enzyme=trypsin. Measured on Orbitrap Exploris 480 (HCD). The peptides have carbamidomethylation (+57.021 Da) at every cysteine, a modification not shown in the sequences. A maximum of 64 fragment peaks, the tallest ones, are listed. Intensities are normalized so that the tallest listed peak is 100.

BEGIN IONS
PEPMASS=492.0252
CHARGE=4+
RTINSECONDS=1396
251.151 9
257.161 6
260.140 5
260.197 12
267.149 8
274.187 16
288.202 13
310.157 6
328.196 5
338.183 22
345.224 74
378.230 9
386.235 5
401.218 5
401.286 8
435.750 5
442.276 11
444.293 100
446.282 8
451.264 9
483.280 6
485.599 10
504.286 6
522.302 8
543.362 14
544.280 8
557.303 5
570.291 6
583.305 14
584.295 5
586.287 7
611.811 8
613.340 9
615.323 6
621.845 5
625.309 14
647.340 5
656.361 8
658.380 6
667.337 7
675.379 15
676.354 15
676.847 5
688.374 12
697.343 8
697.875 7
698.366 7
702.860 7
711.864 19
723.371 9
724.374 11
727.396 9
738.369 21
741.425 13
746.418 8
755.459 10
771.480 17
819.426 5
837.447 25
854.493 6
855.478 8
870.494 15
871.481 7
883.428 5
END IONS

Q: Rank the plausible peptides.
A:
1. TVHLASEVKAEEGAVVAVR | very strong

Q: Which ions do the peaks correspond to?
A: [(251.15, "internal-HL"), (257.16, "y2-17"), (274.19, "y2"), (328.20, "y3-17"), (338.18, "b3"), (345.22, "y3"), (444.29, "y4"), (451.26, "b4"), (483.28, "b9^2+"), (504.29, "b5-18"), (522.30, "b5"), (543.36, "y5"), (583.31, "b11^2+"), (667.34, "b13-18^2+"), (676.35, "b13^2+"), (702.86, "b14-18^2+"), (711.86, "b14^2+"), (738.37, "b7"), (819.43, "b8-18"), (837.45, "b8")]

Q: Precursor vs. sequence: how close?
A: Theoretical m/z = 492.0245, thus error = +1.3 ppm.

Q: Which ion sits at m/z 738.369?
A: That peak, m/z 738.369, is b7: the first 7 residues (TVHLASE), charge 1+.

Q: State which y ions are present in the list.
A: y2, y3, y4 and y5.

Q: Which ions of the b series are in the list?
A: b3, b4, b5, b7, b8, b9, b11, b13 and b14.